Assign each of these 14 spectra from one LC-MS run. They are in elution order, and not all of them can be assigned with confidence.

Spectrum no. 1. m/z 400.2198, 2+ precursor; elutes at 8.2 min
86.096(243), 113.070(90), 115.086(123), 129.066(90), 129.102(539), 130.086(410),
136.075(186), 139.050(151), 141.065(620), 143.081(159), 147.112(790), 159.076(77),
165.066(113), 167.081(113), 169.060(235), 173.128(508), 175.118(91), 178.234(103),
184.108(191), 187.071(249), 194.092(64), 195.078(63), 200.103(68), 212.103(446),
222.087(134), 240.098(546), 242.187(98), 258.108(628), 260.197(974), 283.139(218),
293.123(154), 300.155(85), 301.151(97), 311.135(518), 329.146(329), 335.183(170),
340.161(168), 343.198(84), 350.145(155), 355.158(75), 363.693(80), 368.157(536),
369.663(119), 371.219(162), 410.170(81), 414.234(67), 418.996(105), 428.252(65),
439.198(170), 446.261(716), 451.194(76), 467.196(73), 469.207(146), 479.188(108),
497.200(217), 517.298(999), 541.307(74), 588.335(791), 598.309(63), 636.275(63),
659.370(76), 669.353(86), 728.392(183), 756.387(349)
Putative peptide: AS(-h2o)AAAGEIK
ID confidence: probable
Also possible: none close
Bond coverage: 7 of 8
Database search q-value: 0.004
Annotated peaks:
86.096(243) = Imm-L/I, 113.070(90) = a2+, 115.086(123) = int. AA-CO, 129.066(90) = int. AG, 129.102(539) = y1-H2O+, 130.086(410) = y1-NH3+,
136.075(186) = unknown, 139.050(151) = unknown, 141.065(620) = b2+, 143.081(159) = int. AA, 147.112(790) = y1+, 159.076(77) = int. GE-CO,
165.066(113) = unknown, 167.081(113) = unknown, 169.060(235) = int. GE-H2O, 173.128(508) = unknown, 175.118(91) = unknown, 178.234(103) = unknown,
184.108(191) = a3+, 187.071(249) = int. GE, 194.092(64) = b3-H2O+, 195.078(63) = unknown, 200.103(68) = int. AAG, 212.103(446) = b3+,
222.087(134) = unknown, 240.098(546) = int. AGE-H2O, 242.187(98) = y2-H2O+, 258.108(628) = int. AGE, 260.197(974) = y2+, 283.139(218) = b4+,
293.123(154) = unknown, 300.155(85) = int. GEI, 301.151(97) = unknown, 311.135(518) = unknown, 329.146(329) = int. AAGE, 335.183(170) = unknown,
340.161(168) = unknown, 343.198(84) = unknown, 350.145(155) = unknown, 355.158(75) = unknown, 363.693(80) = unknown, 368.157(536) = unknown,
369.663(119) = unknown, 371.219(162) = unknown, 410.170(81) = unknown, 414.234(67) = unknown, 418.996(105) = unknown, 428.252(65) = y4-H2O+,
439.198(170) = unknown, 446.261(716) = y4+, 451.194(76) = unknown, 467.196(73) = unknown, 469.207(146) = unknown, 479.188(108) = unknown,
497.200(217) = unknown, 517.298(999) = y5+, 541.307(74) = unknown, 588.335(791) = y6+, 598.309(63) = unknown, 636.275(63) = unknown,
659.370(76) = y7+, 669.353(86) = unknown, 728.392(183) = y8+, 756.387(349) = unknown

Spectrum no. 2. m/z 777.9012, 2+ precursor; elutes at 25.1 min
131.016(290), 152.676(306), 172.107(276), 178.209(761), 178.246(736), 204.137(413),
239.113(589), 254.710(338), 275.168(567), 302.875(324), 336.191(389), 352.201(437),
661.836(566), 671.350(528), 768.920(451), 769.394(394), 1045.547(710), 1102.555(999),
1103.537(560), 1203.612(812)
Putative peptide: LTHTGPGVLSMAN(deam)AGK
ID confidence: likely
Also possible: none close
Annotated peaks:
131.016(290) = unknown, 152.676(306) = unknown, 172.107(276) = unknown, 178.209(761) = unknown, 178.246(736) = unknown, 204.137(413) = y2+,
239.113(589) = int. TH, 254.710(338) = unknown, 275.168(567) = y3+, 302.875(324) = unknown, 336.191(389) = unknown, 352.201(437) = b3+,
661.836(566) = y14-H2O++, 671.350(528) = unknown, 768.920(451) = unknown, 769.394(394) = p-NH3++, 1045.547(710) = y11+, 1102.555(999) = y12+,
1103.537(560) = unknown, 1203.612(812) = y13+

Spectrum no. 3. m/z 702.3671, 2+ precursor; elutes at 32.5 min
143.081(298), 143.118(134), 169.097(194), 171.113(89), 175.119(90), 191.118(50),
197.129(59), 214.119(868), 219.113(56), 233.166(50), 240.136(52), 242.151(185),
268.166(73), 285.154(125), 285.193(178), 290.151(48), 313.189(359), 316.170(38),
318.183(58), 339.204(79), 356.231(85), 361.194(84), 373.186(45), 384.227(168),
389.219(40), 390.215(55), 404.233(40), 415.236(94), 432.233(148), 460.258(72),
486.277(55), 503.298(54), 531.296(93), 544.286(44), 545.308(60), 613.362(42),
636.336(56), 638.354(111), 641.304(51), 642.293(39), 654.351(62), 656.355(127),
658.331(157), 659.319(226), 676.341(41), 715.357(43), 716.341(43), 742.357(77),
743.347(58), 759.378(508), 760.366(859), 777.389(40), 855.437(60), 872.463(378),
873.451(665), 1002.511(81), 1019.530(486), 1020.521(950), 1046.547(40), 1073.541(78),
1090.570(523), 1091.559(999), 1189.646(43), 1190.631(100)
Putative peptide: no peptide assigned

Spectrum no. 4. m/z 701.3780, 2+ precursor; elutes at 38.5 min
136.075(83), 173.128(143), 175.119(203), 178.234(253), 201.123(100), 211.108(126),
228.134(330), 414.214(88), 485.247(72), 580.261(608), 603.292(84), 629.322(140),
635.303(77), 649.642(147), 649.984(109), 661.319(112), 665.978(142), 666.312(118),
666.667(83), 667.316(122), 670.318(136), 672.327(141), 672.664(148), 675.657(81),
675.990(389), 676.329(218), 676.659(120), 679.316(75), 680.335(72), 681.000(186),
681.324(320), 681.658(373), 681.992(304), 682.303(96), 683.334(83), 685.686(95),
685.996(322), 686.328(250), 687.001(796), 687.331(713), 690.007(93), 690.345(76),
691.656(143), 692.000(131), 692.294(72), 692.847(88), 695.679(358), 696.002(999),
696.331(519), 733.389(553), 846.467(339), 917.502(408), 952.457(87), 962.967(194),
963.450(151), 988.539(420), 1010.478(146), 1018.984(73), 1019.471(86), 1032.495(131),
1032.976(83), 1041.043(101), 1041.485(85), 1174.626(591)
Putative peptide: VQWAAIGATVSE(me)R
ID confidence: likely
Also possible: none close
Annotated peaks:
136.075(83) = unknown, 173.128(143) = unknown, 175.119(203) = y1+, 178.234(253) = unknown, 201.123(100) = unknown, 211.108(126) = b2-NH3+,
228.134(330) = b2+, 414.214(88) = b3+, 485.247(72) = b4+, 580.261(608) = unknown, 603.292(84) = unknown, 629.322(140) = unknown,
635.303(77) = unknown, 649.642(147) = unknown, 649.984(109) = unknown, 661.319(112) = unknown, 665.978(142) = unknown, 666.312(118) = unknown,
666.667(83) = unknown, 667.316(122) = unknown, 670.318(136) = unknown, 672.327(141) = unknown, 672.664(148) = unknown, 675.657(81) = unknown,
675.990(389) = unknown, 676.329(218) = unknown, 676.659(120) = unknown, 679.316(75) = unknown, 680.335(72) = unknown, 681.000(186) = unknown,
681.324(320) = unknown, 681.658(373) = unknown, 681.992(304) = unknown, 682.303(96) = unknown, 683.334(83) = unknown, 685.686(95) = unknown,
685.996(322) = unknown, 686.328(250) = unknown, 687.001(796) = unknown, 687.331(713) = unknown, 690.007(93) = unknown, 690.345(76) = unknown,
691.656(143) = unknown, 692.000(131) = unknown, 692.294(72) = unknown, 692.847(88) = unknown, 695.679(358) = unknown, 696.002(999) = unknown,
696.331(519) = unknown, 733.389(553) = y7+, 846.467(339) = y8+, 917.502(408) = y9+, 952.457(87) = unknown, 962.967(194) = unknown,
963.450(151) = unknown, 988.539(420) = y10+, 1010.478(146) = unknown, 1018.984(73) = unknown, 1019.471(86) = unknown, 1032.495(131) = unknown,
1032.976(83) = unknown, 1041.043(101) = unknown, 1041.485(85) = unknown, 1174.626(591) = y11+

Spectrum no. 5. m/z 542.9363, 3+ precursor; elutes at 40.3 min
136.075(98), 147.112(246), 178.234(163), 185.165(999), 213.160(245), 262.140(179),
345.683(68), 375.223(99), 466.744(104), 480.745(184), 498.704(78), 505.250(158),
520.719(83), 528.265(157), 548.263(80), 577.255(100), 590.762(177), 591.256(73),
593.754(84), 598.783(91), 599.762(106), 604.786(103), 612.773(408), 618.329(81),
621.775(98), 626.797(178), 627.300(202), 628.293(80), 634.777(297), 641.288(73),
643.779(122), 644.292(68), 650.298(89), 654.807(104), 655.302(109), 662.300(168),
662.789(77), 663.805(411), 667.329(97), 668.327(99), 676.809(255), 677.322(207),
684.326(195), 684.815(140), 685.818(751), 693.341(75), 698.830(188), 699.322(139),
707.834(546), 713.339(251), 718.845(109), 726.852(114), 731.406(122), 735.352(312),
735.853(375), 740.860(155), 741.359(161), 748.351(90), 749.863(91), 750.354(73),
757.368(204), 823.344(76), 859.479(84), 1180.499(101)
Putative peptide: LVALTPTPEYELDK plus a calcium ion in place of two protons (+37.947 Da), site not determined
ID confidence: possible
Also possible: none close
Annotated peaks:
136.075(98) = Imm-Y, 147.112(246) = y1+, 178.234(163) = unknown, 185.165(999) = a2+, 213.160(245) = b2+, 262.140(179) = y2+,
345.683(68) = unknown, 375.223(99) = y3+, 466.744(104) = unknown, 480.745(184) = unknown, 498.704(78) = unknown, 505.250(158) = unknown,
520.719(83) = unknown, 528.265(157) = unknown, 548.263(80) = unknown, 577.255(100) = unknown, 590.762(177) = unknown, 591.256(73) = unknown,
593.754(84) = unknown, 598.783(91) = unknown, 599.762(106) = unknown, 604.786(103) = unknown, 612.773(408) = unknown, 618.329(81) = unknown,
621.775(98) = unknown, 626.797(178) = unknown, 627.300(202) = unknown, 628.293(80) = unknown, 634.777(297) = unknown, 641.288(73) = unknown,
643.779(122) = unknown, 644.292(68) = unknown, 650.298(89) = y5-NH3+, 654.807(104) = unknown, 655.302(109) = unknown, 662.300(168) = unknown,
662.789(77) = unknown, 663.805(411) = unknown, 667.329(97) = y5+, 668.327(99) = unknown, 676.809(255) = unknown, 677.322(207) = unknown,
684.326(195) = unknown, 684.815(140) = unknown, 685.818(751) = unknown, 693.341(75) = unknown, 698.830(188) = unknown, 699.322(139) = unknown,
707.834(546) = unknown, 713.339(251) = unknown, 718.845(109) = unknown, 726.852(114) = unknown, 731.406(122) = unknown, 735.352(312) = unknown,
735.853(375) = unknown, 740.860(155) = unknown, 741.359(161) = unknown, 748.351(90) = y13-H2O++, 749.863(91) = unknown, 750.354(73) = unknown,
757.368(204) = unknown, 823.344(76) = unknown, 859.479(84) = unknown, 1180.499(101) = unknown

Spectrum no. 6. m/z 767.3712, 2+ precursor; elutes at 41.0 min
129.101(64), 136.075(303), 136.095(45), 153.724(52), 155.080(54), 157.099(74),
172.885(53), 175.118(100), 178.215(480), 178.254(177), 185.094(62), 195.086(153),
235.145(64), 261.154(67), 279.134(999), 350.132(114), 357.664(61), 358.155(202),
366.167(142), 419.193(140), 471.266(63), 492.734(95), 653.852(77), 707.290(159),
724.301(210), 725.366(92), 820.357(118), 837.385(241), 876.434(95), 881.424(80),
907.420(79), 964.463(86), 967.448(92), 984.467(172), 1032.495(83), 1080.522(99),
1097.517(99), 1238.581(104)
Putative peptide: QGHSEGQIFLASPY
ID confidence: probable
Also possible: none close
Bond coverage: 6 of 13
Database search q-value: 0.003
Annotated peaks:
129.101(64) = unknown, 136.075(303) = Imm-Y, 136.095(45) = unknown, 153.724(52) = unknown, 155.080(54) = unknown, 157.099(74) = int. SP-CO,
172.885(53) = unknown, 175.118(100) = unknown, 178.215(480) = unknown, 178.254(177) = unknown, 185.094(62) = int. SP, 195.086(153) = int. GH,
235.145(64) = unknown, 261.154(67) = unknown, 279.134(999) = y2+, 350.132(114) = unknown, 357.664(61) = unknown, 358.155(202) = unknown,
366.167(142) = y3+, 419.193(140) = b8++, 471.266(63) = unknown, 492.734(95) = b9++, 653.852(77) = unknown, 707.290(159) = unknown,
724.301(210) = b7+, 725.366(92) = unknown, 820.357(118) = b8-NH3+, 837.385(241) = b8+, 876.434(95) = unknown, 881.424(80) = unknown,
907.420(79) = unknown, 964.463(86) = unknown, 967.448(92) = unknown, 984.467(172) = b9+, 1032.495(83) = unknown, 1080.522(99) = b10-NH3+,
1097.517(99) = b10+, 1238.581(104) = b12-NH3+

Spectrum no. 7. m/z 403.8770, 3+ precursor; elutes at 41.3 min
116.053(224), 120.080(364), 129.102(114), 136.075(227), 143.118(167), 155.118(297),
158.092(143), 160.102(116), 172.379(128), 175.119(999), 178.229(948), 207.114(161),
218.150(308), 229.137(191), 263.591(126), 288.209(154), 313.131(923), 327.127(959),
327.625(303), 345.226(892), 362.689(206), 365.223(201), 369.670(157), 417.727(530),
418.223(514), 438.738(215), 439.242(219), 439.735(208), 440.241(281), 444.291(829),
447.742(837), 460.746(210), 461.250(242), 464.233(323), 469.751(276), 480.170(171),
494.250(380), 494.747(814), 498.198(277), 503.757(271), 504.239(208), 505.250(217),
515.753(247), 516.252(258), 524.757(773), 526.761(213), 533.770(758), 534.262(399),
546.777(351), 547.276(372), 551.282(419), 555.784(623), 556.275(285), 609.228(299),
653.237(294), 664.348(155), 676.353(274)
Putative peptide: VGDTIEIVGLR and a calcium ion in place of two protons (+37.947 Da), position not fixed by the fragments
ID confidence: probable
Also possible: none close
Annotated peaks:
116.053(224) = unknown, 120.080(364) = unknown, 129.102(114) = a2+, 136.075(227) = unknown, 143.118(167) = unknown, 155.118(297) = unknown,
158.092(143) = y1-NH3+, 160.102(116) = unknown, 172.379(128) = unknown, 175.119(999) = y1+, 178.229(948) = unknown, 207.114(161) = unknown,
218.150(308) = unknown, 229.137(191) = unknown, 263.591(126) = unknown, 288.209(154) = y2+, 313.131(923) = unknown, 327.127(959) = unknown,
327.625(303) = unknown, 345.226(892) = y3+, 362.689(206) = y6++, 365.223(201) = unknown, 369.670(157) = unknown, 417.727(530) = unknown,
418.223(514) = unknown, 438.738(215) = unknown, 439.242(219) = unknown, 439.735(208) = unknown, 440.241(281) = unknown, 444.291(829) = y4+,
447.742(837) = unknown, 460.746(210) = y8-H2O++, 461.250(242) = y8-H2O++ isotope, 464.233(323) = unknown, 469.751(276) = y8++, 480.170(171) = unknown,
494.250(380) = unknown, 494.747(814) = unknown, 498.198(277) = unknown, 503.757(271) = unknown, 504.239(208) = unknown, 505.250(217) = unknown,
515.753(247) = unknown, 516.252(258) = unknown, 524.757(773) = unknown, 526.761(213) = unknown, 533.770(758) = unknown, 534.262(399) = unknown,
546.777(351) = y10-H2O++, 547.276(372) = y10-H2O++ isotope, 551.282(419) = unknown, 555.784(623) = y10++, 556.275(285) = unknown, 609.228(299) = unknown,
653.237(294) = b6+, 664.348(155) = unknown, 676.353(274) = unknown

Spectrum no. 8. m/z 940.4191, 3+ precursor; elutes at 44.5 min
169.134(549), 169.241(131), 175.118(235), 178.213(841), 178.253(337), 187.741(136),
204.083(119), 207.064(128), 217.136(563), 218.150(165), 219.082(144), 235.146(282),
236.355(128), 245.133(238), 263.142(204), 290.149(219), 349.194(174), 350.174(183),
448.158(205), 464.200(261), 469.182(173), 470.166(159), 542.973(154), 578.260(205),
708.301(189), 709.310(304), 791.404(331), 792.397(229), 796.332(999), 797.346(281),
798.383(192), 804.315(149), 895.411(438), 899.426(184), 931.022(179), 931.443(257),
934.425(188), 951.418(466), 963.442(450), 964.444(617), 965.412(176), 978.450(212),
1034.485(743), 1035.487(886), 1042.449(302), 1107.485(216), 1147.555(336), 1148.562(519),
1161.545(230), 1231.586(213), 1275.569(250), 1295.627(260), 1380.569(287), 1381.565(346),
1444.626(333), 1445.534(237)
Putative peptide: LMNSDFKDPLNVGSEEM(ox)VSMNDMAK picked at isotope +1
ID confidence: probable
Also possible: none close
Bond coverage: 11 of 24
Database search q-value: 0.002
Annotated peaks:
169.134(549) = unknown, 169.241(131) = unknown, 175.118(235) = unknown, 178.213(841) = unknown, 178.253(337) = unknown, 187.741(136) = unknown,
204.083(119) = unknown, 207.064(128) = unknown, 217.136(563) = a2+, 218.150(165) = y2+, 219.082(144) = unknown, 235.146(282) = unknown,
236.355(128) = unknown, 245.133(238) = b2+, 263.142(204) = unknown, 290.149(219) = unknown, 349.194(174) = y3+, 350.174(183) = unknown,
448.158(205) = unknown, 464.200(261) = unknown, 469.182(173) = unknown, 470.166(159) = unknown, 542.973(154) = unknown, 578.260(205) = y5+,
708.301(189) = b6+, 709.310(304) = y6+, 791.404(331) = unknown, 792.397(229) = unknown, 796.332(999) = y7+, 797.346(281) = unknown,
798.383(192) = unknown, 804.315(149) = unknown, 895.411(438) = y8+, 899.426(184) = unknown, 931.022(179) = unknown, 931.443(257) = unknown,
934.425(188) = y17++, 951.418(466) = b8+, 963.442(450) = unknown, 964.444(617) = unknown, 965.412(176) = unknown, 978.450(212) = unknown,
1034.485(743) = unknown, 1035.487(886) = unknown, 1042.449(302) = y9+, 1107.485(216) = y10-CH4SO+, 1147.555(336) = unknown, 1148.562(519) = unknown,
1161.545(230) = b10+, 1231.586(213) = unknown, 1275.569(250) = unknown, 1295.627(260) = unknown, 1380.569(287) = unknown, 1381.565(346) = unknown,
1444.626(333) = unknown, 1445.534(237) = unknown

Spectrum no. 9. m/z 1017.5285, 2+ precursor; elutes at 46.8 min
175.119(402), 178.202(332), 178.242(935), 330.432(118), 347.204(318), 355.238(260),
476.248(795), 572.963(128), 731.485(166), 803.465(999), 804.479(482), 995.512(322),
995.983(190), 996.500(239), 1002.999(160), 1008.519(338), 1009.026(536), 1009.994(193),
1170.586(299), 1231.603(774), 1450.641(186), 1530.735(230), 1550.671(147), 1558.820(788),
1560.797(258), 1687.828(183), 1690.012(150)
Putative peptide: LLQLVVDTSPQGGLDEATR + a sodium ion in place of a proton (+21.982 Da) (site open)
ID confidence: unlikely
Also possible: none close
Annotated peaks:
175.119(402) = y1+, 178.202(332) = unknown, 178.242(935) = unknown, 330.432(118) = unknown, 347.204(318) = y3+, 355.238(260) = b3+,
476.248(795) = y4+, 572.963(128) = unknown, 731.485(166) = unknown, 803.465(999) = b7+, 804.479(482) = unknown, 995.512(322) = unknown,
995.983(190) = unknown, 996.500(239) = unknown, 1002.999(160) = unknown, 1008.519(338) = p-H2O++, 1009.026(536) = p-NH3++, 1009.994(193) = unknown,
1170.586(299) = unknown, 1231.603(774) = y12+, 1450.641(186) = y14-NH3+, 1530.735(230) = unknown, 1550.671(147) = unknown, 1558.820(788) = b15+,
1560.797(258) = unknown, 1687.828(183) = b16+, 1690.012(150) = unknown

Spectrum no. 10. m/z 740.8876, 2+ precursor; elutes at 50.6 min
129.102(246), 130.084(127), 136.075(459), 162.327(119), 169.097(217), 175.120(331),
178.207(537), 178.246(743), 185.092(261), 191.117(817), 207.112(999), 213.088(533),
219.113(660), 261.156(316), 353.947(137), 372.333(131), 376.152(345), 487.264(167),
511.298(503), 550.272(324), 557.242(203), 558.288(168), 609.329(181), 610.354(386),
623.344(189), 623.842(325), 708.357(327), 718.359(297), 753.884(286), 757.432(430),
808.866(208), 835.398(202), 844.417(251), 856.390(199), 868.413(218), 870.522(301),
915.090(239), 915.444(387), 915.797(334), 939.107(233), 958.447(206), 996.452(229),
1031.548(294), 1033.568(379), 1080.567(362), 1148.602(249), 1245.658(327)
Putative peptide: SFPDYLFVHLNK picked at isotope +1
ID confidence: confident
Also possible: none close
Bond coverage: 7 of 11
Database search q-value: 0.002
Annotated peaks:
129.102(246) = y1-H2O+, 130.084(127) = y1-NH3+, 136.075(459) = Imm-Y, 162.327(119) = unknown, 169.097(217) = unknown, 175.120(331) = unknown,
178.207(537) = unknown, 178.246(743) = unknown, 185.092(261) = unknown, 191.117(817) = unknown, 207.112(999) = a2+, 213.088(533) = unknown,
219.113(660) = unknown, 261.156(316) = y2+, 353.947(137) = unknown, 372.333(131) = unknown, 376.152(345) = int. PDY, 487.264(167) = unknown,
511.298(503) = y4+, 550.272(324) = unknown, 557.242(203) = unknown, 558.288(168) = unknown, 609.329(181) = unknown, 610.354(386) = unknown,
623.344(189) = y10++, 623.842(325) = y10++ isotope, 708.357(327) = unknown, 718.359(297) = unknown, 753.884(286) = unknown, 757.432(430) = y6+,
808.866(208) = unknown, 835.398(202) = unknown, 844.417(251) = unknown, 856.390(199) = unknown, 868.413(218) = unknown, 870.522(301) = y7+,
915.090(239) = unknown, 915.444(387) = unknown, 915.797(334) = unknown, 939.107(233) = unknown, 958.447(206) = unknown, 996.452(229) = unknown,
1031.548(294) = unknown, 1033.568(379) = y8+, 1080.567(362) = unknown, 1148.602(249) = y9+, 1245.658(327) = y10+

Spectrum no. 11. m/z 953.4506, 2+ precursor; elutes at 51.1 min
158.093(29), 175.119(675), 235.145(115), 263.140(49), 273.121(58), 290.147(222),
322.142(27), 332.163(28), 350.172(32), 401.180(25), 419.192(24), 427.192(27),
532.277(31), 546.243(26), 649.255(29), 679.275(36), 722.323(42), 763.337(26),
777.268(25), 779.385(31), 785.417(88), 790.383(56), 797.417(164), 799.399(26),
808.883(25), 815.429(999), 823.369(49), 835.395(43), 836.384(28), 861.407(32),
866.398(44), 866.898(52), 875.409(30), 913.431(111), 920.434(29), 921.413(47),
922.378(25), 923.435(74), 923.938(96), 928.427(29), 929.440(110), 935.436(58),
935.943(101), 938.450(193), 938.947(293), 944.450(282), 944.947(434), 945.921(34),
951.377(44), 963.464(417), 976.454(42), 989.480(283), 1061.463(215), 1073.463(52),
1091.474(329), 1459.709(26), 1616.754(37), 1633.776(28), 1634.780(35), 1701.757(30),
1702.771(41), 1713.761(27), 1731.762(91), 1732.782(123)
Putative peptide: YVSYALLAGDPSVLEDR plus a calcium ion in place of two protons (+37.947 Da), site not determined
ID confidence: possible
Also possible: none close
Annotated peaks:
158.093(29) = y1-NH3+, 175.119(675) = y1+, 235.145(115) = a2+, 263.140(49) = b2+, 273.121(58) = y2-NH3+, 290.147(222) = y2+,
322.142(27) = int. SYA, 332.163(28) = b3-H2O+, 350.172(32) = b3+, 401.180(25) = y3-H2O+, 419.192(24) = y3+, 427.192(27) = unknown,
532.277(31) = y4+, 546.243(26) = unknown, 649.255(29) = unknown, 679.275(36) = unknown, 722.323(42) = unknown, 763.337(26) = unknown,
777.268(25) = unknown, 779.385(31) = unknown, 785.417(88) = unknown, 790.383(56) = unknown, 797.417(164) = y7-H2O+, 799.399(26) = unknown,
808.883(25) = unknown, 815.429(999) = y7+, 823.369(49) = unknown, 835.395(43) = unknown, 836.384(28) = unknown, 861.407(32) = unknown,
866.398(44) = unknown, 866.898(52) = unknown, 875.409(30) = unknown, 913.431(111) = unknown, 920.434(29) = unknown, 921.413(47) = unknown,
922.378(25) = unknown, 923.435(74) = unknown, 923.938(96) = unknown, 928.427(29) = unknown, 929.440(110) = unknown, 935.436(58) = unknown,
935.943(101) = unknown, 938.450(193) = unknown, 938.947(293) = unknown, 944.450(282) = p-H2O++, 944.947(434) = p-NH3++, 945.921(34) = unknown,
951.377(44) = y8-NH3+, 963.464(417) = unknown, 976.454(42) = unknown, 989.480(283) = unknown, 1061.463(215) = unknown, 1073.463(52) = b10-H2O+,
1091.474(329) = b10+, 1459.709(26) = unknown, 1616.754(37) = b15+, 1633.776(28) = unknown, 1634.780(35) = unknown, 1701.757(30) = unknown,
1702.771(41) = unknown, 1713.761(27) = b16-H2O+, 1731.762(91) = b16+, 1732.782(123) = unknown

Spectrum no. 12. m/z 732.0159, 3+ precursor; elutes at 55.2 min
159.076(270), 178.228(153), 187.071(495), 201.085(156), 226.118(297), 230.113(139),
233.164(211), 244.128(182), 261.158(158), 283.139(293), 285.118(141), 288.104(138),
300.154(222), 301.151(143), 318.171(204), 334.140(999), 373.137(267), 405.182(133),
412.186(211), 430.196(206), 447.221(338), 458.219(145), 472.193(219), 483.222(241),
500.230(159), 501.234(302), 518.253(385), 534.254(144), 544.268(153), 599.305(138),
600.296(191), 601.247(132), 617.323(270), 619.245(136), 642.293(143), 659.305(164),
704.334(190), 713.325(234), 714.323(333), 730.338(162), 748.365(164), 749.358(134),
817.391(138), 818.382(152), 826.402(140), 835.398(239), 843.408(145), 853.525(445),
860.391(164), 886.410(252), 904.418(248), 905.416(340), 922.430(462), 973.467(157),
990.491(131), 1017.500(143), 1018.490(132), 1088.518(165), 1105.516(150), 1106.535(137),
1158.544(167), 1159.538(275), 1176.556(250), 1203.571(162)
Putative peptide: none found

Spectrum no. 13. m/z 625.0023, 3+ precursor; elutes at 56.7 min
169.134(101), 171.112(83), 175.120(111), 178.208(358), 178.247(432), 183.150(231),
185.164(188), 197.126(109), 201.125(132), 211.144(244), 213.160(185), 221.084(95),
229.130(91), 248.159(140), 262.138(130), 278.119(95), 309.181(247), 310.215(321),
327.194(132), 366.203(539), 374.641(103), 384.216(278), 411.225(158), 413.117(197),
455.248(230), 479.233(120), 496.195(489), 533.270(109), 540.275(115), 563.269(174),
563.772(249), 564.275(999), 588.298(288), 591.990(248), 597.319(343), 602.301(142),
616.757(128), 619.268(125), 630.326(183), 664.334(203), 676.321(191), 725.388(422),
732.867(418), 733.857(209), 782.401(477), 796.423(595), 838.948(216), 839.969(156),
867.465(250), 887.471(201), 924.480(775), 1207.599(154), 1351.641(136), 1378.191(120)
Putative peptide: VPLVLGSPEDVQELLDK with a sodium ion in place of a proton (+21.982 Da); the site is not settled
ID confidence: probable
Also possible: none close
Annotated peaks:
169.134(101) = a2+, 171.112(83) = unknown, 175.120(111) = unknown, 178.208(358) = unknown, 178.247(432) = unknown, 183.150(231) = unknown,
185.164(188) = unknown, 197.126(109) = b2+, 201.125(132) = unknown, 211.144(244) = unknown, 213.160(185) = unknown, 221.084(95) = unknown,
229.130(91) = unknown, 248.159(140) = unknown, 262.138(130) = y2+, 278.119(95) = unknown, 309.181(247) = y5++, 310.215(321) = b3+,
327.194(132) = unknown, 366.203(539) = unknown, 374.641(103) = unknown, 384.216(278) = unknown, 411.225(158) = unknown, 413.117(197) = unknown,
455.248(230) = unknown, 479.233(120) = unknown, 496.195(489) = unknown, 533.270(109) = unknown, 540.275(115) = unknown, 563.269(174) = unknown,
563.772(249) = unknown, 564.275(999) = unknown, 588.298(288) = unknown, 591.990(248) = unknown, 597.319(343) = unknown, 602.301(142) = unknown,
616.757(128) = unknown, 619.268(125) = unknown, 630.326(183) = unknown, 664.334(203) = unknown, 676.321(191) = y12++, 725.388(422) = unknown,
732.867(418) = y13++, 733.857(209) = unknown, 782.401(477) = y14++, 796.423(595) = unknown, 838.948(216) = y15++, 839.969(156) = unknown,
867.465(250) = unknown, 887.471(201) = y16++, 924.480(775) = unknown, 1207.599(154) = y10+, 1351.641(136) = y12+, 1378.191(120) = unknown

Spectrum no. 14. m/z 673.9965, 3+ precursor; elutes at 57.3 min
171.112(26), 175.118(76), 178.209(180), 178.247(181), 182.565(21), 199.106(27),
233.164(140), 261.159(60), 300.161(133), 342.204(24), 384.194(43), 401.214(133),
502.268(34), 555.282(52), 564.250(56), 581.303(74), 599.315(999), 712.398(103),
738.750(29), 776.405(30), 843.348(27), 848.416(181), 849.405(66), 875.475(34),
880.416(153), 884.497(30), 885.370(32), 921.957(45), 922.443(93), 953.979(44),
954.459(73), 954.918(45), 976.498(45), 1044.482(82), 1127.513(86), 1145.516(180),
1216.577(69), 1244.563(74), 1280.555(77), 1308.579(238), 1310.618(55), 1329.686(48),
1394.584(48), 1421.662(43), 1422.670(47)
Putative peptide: IFSLM(ox)EAVDTYIPTPER with a sodium ion in place of a proton (+21.982 Da) (unlocalised)
ID confidence: probable
Also possible: none close
Annotated peaks:
171.112(26) = int. AV, 175.118(76) = y1+, 178.209(180) = unknown, 178.247(181) = unknown, 182.565(21) = unknown, 199.106(27) = int. PT,
233.164(140) = a2+, 261.159(60) = b2+, 300.161(133) = y5++, 342.204(24) = unknown, 384.194(43) = y3-NH3+, 401.214(133) = y3+,
502.268(34) = y4+, 555.282(52) = unknown, 564.250(56) = unknown, 581.303(74) = y5-H2O+, 599.315(999) = y5+, 712.398(103) = y6+,
738.750(29) = unknown, 776.405(30) = unknown, 843.348(27) = unknown, 848.416(181) = y15-CH4SO++, 849.405(66) = unknown, 875.475(34) = y7+,
880.416(153) = y15++, 884.497(30) = unknown, 885.370(32) = unknown, 921.957(45) = unknown, 922.443(93) = unknown, 953.979(44) = unknown,
954.459(73) = unknown, 954.918(45) = unknown, 976.498(45) = y8+, 1044.482(82) = b9+, 1127.513(86) = b10-H2O+, 1145.516(180) = b10+,
1216.577(69) = unknown, 1244.563(74) = unknown, 1280.555(77) = unknown, 1308.579(238) = b11+, 1310.618(55) = unknown, 1329.686(48) = unknown,
1394.584(48) = unknown, 1421.662(43) = b12+, 1422.670(47) = b12+ isotope

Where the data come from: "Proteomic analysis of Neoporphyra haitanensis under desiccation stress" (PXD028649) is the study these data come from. This one is from Pyropia haitanensis. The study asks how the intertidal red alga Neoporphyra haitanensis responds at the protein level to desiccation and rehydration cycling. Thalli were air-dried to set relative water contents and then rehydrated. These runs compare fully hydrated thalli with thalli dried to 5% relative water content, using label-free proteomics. Conditions of this sample: material: thalli; treatment: desiccation to 5% relative water content. The proteins were cleaved with trypsin. Instrument = Orbitrap Fusion Lumos; fragmentation = HCD.